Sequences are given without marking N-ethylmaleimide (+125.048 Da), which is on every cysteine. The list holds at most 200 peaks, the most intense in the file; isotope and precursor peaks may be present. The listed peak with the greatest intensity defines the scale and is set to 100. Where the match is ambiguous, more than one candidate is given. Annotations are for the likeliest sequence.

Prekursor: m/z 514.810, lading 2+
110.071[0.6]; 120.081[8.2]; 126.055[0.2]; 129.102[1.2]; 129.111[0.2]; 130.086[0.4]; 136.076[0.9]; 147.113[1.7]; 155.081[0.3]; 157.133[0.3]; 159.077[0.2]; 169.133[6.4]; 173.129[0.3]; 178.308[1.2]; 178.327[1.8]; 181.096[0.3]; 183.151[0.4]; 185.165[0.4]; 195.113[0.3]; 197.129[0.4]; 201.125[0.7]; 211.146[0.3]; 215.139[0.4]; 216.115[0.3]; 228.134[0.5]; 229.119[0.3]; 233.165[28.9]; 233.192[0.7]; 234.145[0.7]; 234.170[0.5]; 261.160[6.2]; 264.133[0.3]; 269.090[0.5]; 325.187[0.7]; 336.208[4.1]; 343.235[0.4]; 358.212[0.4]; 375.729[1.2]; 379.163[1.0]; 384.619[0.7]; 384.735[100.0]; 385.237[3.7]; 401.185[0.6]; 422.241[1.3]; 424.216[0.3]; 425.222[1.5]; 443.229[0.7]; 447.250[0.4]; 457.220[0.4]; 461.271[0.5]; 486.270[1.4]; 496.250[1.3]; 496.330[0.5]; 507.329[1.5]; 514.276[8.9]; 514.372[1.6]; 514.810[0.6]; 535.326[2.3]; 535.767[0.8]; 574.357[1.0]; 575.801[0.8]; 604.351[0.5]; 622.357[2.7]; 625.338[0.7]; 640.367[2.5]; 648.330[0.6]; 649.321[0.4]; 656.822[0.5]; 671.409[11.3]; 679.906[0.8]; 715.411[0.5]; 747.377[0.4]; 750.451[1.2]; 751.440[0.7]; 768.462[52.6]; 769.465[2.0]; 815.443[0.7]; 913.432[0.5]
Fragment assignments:
y(1) +K 147.113
y(2) +S 234.145
y(4) +NI 461.271
y(5) +L 574.357
y(6) +P 671.409
y(6)^2+ 336.208
y(7) +P 768.462
y(7)^2+ 384.735
b(2) +FI 261.160
b(3) +P 358.212
y(1)-18 129.102
y(1)-17 130.086
y(7)-18 750.451
y(7)-17 751.440
y(7)-18^2+ 375.729
a(2) 233.165
precursor^2+ 514.810
int. IS-28 173.129
int. IP-28 183.151
int. PP 195.113
int. IS 201.125
int. IP 211.146
int. LN 228.134
int. PLN 325.187
int. PPLN 422.241
int. PPLNI 535.326
int. PPLNIS 622.357
immonium F 120.081
a(2) 13C 234.170
y(7)^2+ 13C 385.237
y(7) 13C 769.465
Candidates: {"FIPPLNISK": "probable, 90%"}
Modified residues: none | Explained intensity: 84%

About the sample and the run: The study covers Yarrowia lipolytica and Rhodotorula toruloides. enzyme=trypsin. Fragmentation method: HCD.